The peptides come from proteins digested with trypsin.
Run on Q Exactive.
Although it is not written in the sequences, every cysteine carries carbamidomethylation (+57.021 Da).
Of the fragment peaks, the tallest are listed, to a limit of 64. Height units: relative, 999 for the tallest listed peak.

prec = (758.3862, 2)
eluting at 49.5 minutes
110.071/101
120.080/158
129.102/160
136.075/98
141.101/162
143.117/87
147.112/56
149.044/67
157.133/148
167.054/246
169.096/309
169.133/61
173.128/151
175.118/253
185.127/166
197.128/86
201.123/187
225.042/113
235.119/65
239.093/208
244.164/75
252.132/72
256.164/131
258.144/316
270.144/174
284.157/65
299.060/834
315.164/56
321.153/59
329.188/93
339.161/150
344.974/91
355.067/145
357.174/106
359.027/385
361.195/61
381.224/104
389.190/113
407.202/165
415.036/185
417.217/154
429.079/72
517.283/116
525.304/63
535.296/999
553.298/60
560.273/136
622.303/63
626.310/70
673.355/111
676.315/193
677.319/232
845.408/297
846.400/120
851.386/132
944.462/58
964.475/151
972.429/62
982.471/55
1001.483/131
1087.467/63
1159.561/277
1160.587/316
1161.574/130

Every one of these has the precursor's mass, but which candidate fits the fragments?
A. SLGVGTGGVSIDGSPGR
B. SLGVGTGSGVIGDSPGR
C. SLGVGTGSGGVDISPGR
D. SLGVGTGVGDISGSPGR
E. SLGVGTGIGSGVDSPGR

D, which is SLGVGTGVGDISGSPGR.

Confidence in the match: 0.99
Annotation:
175.118	y(1)
329.188	y(3)
560.273	y(6)
673.355	y(7)
845.408	y(9)
944.462	y(10)
1001.483	y(11)
1159.561	y(13)
201.123	b(2)
258.144	b(3)
173.128	a(2)